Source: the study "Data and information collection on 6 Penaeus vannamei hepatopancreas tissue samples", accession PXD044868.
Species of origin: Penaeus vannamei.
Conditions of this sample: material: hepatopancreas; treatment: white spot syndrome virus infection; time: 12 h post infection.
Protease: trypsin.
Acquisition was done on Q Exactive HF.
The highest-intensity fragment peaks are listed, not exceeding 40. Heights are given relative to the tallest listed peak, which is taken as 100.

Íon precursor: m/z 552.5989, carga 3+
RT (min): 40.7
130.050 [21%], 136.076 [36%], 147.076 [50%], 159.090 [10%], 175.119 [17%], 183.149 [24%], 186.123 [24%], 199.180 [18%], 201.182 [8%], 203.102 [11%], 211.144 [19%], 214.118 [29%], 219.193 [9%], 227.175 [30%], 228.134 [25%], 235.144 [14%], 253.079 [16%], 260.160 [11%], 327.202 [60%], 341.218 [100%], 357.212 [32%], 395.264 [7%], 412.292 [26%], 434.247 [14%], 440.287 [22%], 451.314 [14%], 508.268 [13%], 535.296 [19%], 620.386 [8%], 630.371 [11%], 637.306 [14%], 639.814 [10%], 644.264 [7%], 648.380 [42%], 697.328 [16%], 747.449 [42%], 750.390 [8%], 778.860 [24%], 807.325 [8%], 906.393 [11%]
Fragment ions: immonium Y at 136.08, immonium W at 159.09, y1 at 175.12, a2 at 235.14, y3 at 508.27, y4 at 637.31, y9²⁺ at 639.81, y10²⁺ at 697.33, y5 at 750.39, y11²⁺ at 778.86, b7 at 906.39
Top candidate: VYDREQDIEFWR 99%
Mods: none; Elemental formula: C75H106N20O23; Theoretical neutral mass: 1654.7740 Da; Precursor mass error: +0.5 ppm; Matched intensity: 20%; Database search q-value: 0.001; Observed mass: 1654.775 Da; Order not shown by the fragments: R4-D7, F10-W11